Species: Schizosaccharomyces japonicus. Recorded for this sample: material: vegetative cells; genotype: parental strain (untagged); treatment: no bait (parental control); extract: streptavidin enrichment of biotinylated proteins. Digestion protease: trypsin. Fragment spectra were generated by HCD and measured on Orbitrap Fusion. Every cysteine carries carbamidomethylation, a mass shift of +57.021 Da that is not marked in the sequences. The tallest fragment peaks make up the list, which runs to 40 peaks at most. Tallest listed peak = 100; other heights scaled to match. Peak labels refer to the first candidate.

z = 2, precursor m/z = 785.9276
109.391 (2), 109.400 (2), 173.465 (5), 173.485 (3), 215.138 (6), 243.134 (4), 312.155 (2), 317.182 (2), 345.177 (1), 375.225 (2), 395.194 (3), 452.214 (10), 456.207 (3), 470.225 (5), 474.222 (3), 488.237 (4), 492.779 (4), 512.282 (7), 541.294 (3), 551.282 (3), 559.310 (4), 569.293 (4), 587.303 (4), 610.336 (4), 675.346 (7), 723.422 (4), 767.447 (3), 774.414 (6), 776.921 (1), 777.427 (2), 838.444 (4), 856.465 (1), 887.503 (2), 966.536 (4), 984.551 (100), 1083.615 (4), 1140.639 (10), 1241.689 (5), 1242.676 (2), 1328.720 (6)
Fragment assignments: 375.225 y3 | 512.282 y4 | 675.346 y5 | 774.414 y6 | 887.503 y7 | 984.551 y8 | 492.779 y8++ | 1083.615 y9 | 1140.639 y10 | 1241.689 y11 | 1328.720 y12 | 243.134 b2 | 488.237 b5 | 587.303 b6 | 966.536 y8-H2O | 312.155 b3-H2O | 470.225 b5-H2O | 569.293 b6-H2O | 215.138 a2 | 559.310 a6 | 776.921 p-H2O++ | 345.177 STGV internal | 610.336 PIVYH internal | 723.422 PIVYHL internal | 777.427 p-H2O++ iso1
Best hit: ELSTGVPIVYHLDK
Assignment confidence: 99%
Molecular formula: C72H115N17O22; Calculated mass: 1569.8403 Da; Mass error: +0.2 ppm; Explained intensity: 81%; Bonds covered: 10 of 13; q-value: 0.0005; Protein match: Phosphoglycerate mutase (gpm1, B6JZG9); Position in protein: 189-202; Species: Schizosaccharomyces japonicus; Order not shown by the fragments: E1-L2, L12-K14